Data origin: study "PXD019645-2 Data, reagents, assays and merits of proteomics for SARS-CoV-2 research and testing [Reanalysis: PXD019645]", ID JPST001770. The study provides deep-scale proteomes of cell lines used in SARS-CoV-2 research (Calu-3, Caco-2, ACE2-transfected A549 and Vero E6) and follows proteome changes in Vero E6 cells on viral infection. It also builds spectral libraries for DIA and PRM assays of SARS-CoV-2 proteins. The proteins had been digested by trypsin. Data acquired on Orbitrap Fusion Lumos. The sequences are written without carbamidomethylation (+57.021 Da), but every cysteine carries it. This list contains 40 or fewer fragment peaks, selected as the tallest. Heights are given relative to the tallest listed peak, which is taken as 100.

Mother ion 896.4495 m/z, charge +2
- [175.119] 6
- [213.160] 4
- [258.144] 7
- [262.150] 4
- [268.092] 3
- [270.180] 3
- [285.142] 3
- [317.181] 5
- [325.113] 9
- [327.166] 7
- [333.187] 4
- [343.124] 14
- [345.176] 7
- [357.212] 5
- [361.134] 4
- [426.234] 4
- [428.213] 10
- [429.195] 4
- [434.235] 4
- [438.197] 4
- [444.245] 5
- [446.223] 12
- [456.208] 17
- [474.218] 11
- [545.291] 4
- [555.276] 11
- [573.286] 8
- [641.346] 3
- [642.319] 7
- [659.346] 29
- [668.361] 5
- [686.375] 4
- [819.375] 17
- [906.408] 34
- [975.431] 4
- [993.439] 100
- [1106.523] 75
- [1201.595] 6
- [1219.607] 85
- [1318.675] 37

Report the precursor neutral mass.
Neutral mass = 2 × (m/z − 1.00728) = 1790.884 Da.

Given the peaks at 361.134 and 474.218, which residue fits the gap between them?
A difference of 113.084 is observed; it matches leucine or isoleucine (L/I), residue mass 113.084.

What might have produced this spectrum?
ESSGLVLLSSCPQTASR
Confidence: near certain

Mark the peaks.
993.439 = y9; 1219.607 = y11; 1106.523 = y10; 1318.675 = y12; 906.408 = y8; 659.346 = y6; 819.375 = y7; 456.208 = b5-H2O; 343.124 = b4-H2O; 446.223 = a5; 555.276 = b6-H2O; 474.218 = b5; 573.286 = b6; 327.166 = PQT internal; 258.144 = SGL internal; 642.319 = y6-NH3; 345.176 = SSGL internal; 1201.595 = y11-H2O; 175.119 = y1; 668.361 = b7-H2O; 357.212 = SGLV internal; 262.150 = y2; 213.160 = LV internal; 333.187 = y3; 686.375 = b7; 975.431 = y9-H2O; 361.134 = b4; 434.235 = y4; 545.291 = a6; 270.180 = GLV internal

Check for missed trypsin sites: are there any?
Count: 0.